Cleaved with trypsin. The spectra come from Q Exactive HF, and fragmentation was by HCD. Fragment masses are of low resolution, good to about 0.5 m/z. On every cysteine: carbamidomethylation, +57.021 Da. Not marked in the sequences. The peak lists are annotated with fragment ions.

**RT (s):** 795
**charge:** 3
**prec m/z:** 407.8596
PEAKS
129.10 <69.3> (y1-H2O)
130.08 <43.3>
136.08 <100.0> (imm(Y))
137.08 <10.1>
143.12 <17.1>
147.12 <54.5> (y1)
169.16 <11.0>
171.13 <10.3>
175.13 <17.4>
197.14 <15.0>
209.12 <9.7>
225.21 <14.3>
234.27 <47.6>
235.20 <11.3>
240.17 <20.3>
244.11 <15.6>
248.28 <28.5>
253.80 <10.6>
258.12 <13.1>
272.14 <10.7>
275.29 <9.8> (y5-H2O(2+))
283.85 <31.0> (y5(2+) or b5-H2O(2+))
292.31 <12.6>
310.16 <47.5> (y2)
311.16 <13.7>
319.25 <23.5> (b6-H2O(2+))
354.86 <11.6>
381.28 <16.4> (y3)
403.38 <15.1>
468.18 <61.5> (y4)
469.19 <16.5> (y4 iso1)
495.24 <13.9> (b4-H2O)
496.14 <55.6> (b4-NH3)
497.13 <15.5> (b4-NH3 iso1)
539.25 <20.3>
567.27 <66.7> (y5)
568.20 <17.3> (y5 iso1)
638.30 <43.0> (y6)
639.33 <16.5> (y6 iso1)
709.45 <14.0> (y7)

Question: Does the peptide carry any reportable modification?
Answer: Nope.

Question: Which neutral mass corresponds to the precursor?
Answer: Using (m/z − 1.00728) × 3, the mass is 1220.557 Da.

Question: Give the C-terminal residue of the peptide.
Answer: Lysine (K)

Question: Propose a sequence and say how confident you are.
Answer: QCSHAAVSAYK
Confidence in the match: 99%